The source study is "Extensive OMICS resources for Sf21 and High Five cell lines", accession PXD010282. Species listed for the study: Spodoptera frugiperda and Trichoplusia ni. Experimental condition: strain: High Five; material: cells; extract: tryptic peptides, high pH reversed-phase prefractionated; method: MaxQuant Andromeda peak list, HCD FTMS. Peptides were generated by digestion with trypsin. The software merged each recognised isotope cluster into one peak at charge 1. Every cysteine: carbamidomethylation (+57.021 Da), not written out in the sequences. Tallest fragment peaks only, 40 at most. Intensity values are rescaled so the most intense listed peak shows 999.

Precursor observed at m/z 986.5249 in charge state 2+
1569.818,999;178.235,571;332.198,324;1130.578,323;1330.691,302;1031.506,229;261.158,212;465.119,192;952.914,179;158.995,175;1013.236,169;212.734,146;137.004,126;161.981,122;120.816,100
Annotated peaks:
ion	m/z
y10	1031.51
y11 +V	1130.58
y13 +SI	1330.69
y16 +PAA	1569.82
b2 +IF	261.16
b3 +A	332.20
Potential peptides:
- IFAAPAASIVNDDAASGILR	90%
PTMs: none
Theoretical neutral mass: 1971.0425 Da
Precursor error: -3.7 ppm
Explained intensity: 57%
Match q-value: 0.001
From protein: Nicastrin (LOC113492661, A0A7E5VCS3)
Protein's organism: Trichoplusia ni
Residues the ladder does not order: I1-F2, P5-A7, S8-I9, N11-R20